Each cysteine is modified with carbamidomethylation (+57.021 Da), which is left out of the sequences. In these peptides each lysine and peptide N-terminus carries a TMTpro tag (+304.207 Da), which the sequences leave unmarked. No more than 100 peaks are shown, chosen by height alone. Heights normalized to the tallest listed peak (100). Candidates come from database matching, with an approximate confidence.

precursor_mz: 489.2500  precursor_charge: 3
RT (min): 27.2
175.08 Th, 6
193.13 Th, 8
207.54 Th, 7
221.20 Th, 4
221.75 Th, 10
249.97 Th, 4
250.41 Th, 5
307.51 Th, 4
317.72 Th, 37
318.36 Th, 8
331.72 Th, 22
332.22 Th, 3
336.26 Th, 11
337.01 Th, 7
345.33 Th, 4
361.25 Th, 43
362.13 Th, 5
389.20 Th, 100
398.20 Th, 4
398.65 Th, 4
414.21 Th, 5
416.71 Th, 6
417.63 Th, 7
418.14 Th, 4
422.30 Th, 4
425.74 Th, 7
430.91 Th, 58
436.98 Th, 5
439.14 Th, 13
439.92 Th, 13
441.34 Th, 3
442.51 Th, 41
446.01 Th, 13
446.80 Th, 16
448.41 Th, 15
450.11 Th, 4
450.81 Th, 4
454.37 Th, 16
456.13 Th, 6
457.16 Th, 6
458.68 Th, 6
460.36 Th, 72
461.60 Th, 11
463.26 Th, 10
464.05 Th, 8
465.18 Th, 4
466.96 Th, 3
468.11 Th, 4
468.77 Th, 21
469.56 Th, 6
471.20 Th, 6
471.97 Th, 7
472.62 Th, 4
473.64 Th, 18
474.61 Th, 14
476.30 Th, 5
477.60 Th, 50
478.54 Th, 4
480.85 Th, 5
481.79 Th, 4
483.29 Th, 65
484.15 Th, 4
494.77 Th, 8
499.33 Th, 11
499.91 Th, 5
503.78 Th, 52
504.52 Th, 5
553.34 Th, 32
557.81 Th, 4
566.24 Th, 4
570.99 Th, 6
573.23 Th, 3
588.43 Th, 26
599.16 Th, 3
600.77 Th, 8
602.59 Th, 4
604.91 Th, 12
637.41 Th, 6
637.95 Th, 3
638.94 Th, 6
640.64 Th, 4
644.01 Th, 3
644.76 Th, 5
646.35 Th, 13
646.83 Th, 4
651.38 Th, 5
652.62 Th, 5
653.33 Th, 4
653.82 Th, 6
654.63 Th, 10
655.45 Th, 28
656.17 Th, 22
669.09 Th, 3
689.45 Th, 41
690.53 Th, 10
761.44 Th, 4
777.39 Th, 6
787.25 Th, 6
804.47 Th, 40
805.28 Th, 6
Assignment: HGYDTQVGER (prob. 99%)
Elemental formula: C56[13C]7H97N17[15N]2O21 | Error: -0.0 ppm | Bond coverage: 8 of 9 | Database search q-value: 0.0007 | Protein: Iron-sulfur clusters transporter ABCB7, mitochondrial (Abcb7, Q61102) | Species: Mus musculus | Precursor neutral mass: 1464.728 Da | Order not shown by the fragments: G8-E9
Fragment matches: y3+ (361.25); y4+ (460.36); y5+ (588.43); y6+ (689.45); y7+ (804.47); b1+ (442.51); b1++ (221.75); b2+ (499.33); b3++ (331.72); b4+ (777.39); b4++ (389.20); b6++ (503.78); b7++ (553.34); b9++ (646.35); b5-H2O++ (430.91); precursor-H2O+++ (483.29); y3+ isotope (362.13); y6+ isotope (690.53); y7+ isotope (805.28)

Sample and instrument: The sample comes from Mus musculus. The sample: material: retina; mixed conditions: nine mouse strains at 4, 12 and 18 months, both sexes, plus pooled carrier channel. Enzyme: trypsin. Instrument: Orbitrap Eclipse (fragmentation by CID). The fragment scans are low resolution (about ±0.5 m/z).